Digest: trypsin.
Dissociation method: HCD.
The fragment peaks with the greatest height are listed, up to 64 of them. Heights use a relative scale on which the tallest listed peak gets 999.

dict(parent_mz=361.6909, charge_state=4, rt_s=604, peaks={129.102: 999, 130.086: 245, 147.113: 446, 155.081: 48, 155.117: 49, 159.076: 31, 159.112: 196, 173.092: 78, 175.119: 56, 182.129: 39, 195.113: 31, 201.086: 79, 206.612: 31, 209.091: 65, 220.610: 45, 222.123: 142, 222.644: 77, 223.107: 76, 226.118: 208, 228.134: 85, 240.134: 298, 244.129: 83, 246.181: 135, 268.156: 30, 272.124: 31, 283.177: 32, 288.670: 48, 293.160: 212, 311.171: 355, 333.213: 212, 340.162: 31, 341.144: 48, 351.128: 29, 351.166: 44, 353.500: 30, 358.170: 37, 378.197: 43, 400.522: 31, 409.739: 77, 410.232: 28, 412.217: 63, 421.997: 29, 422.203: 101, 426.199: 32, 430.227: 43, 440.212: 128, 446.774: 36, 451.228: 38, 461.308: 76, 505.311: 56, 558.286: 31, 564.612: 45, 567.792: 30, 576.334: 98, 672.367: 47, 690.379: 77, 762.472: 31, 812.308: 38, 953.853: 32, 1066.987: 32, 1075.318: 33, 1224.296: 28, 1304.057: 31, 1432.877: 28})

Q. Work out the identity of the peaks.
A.
y1: 147.113
y2: 246.181
y3: 333.213
y4: 461.308
y5: 576.334
y5++: 288.670
y6: 690.379
y7++: 409.739
b2: 240.134
b3: 311.171
b4: 440.212
b4++: 220.610
y1-H2O: 129.102
y1-NH3: 130.086
y4-NH3++: 222.644
y6-H2O: 672.367
y10-H2O++: 558.286
b2-H2O: 222.123
b2-NH3: 223.107
b3-H2O: 293.160
b4-H2O: 422.203
b8-NH3++: 426.199
a3: 283.177
a4: 412.217
AE-CO internal: 173.092
AE internal: 201.086
DK internal: 244.129
AEA internal: 272.124
DKN internal: 358.170
DKSV internal: 430.227

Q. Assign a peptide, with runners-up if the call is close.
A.
  (pyro)-QKAEADKNDKSVK (99%)

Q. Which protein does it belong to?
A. Heat shock protein HSP 90-alpha (HSP90AA1, P07900), residues 648 to 660.

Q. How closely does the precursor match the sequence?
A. The calculated m/z equals 361.6914; accordingly, the error equals -1.4 ppm.

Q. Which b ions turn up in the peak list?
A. b2, b3 and b4.